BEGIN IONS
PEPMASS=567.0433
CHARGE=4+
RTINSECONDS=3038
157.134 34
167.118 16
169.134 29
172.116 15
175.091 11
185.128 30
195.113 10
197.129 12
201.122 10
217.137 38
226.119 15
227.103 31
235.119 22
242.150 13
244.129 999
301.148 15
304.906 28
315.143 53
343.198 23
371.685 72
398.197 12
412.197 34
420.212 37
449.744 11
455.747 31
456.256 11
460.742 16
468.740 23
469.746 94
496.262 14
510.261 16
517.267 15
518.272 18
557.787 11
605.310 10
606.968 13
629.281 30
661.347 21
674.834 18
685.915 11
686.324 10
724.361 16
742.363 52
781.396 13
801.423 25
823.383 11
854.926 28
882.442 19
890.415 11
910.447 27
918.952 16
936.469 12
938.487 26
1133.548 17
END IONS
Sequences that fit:
#1 LAMIQFNVSKDKNDNLQRM - very likely, 90%
Elemental formula: C96H161N29O30S2 | Precursor mass error: +1.6 ppm | Explained intensity: 11% | Source protein: omega-amidase (HERILL_LOCUS7309, A0A7R8UPA0) | Residues: 7-25 | Species: Hermetia illucens | Order not shown by the fragments: L1-A2, M3-I4, S9-K10, D11-K12, N13-D14, N15-M19
Peak identities: 157.134 a2, 167.118 b2-H2O, 185.128 b2, 661.347 y5, 674.834 y11++, 724.361 y12++, 781.396 y13++, 854.926 y14++, 890.415 y7, 910.447 y15-NH3++, 918.952 y15++, 1133.548 y9

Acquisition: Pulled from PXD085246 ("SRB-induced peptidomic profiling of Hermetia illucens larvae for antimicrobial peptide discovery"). The origin of the sample is Hermetia illucens. The study looks for antimicrobial peptides that black soldier fly larvae make when challenged with the sulfate-reducing bacterium Desulfovibrio vulgaris. Fifth-instar larvae injected with D. vulgaris were compared with untreated control larvae by peptidomics, and upregulated peptides were screened as antimicrobial candidates. The sample: material: whole larvae; time: fifth-instar larvae, 24 h after challenge; treatment: untreated control; extract: 8 M urea lysate, ultrafiltration filtrate (peptides). Which protease was used? None; the peptides were measured undigested. Which instrument and fragmentation? Q Exactive HF-X and HCD.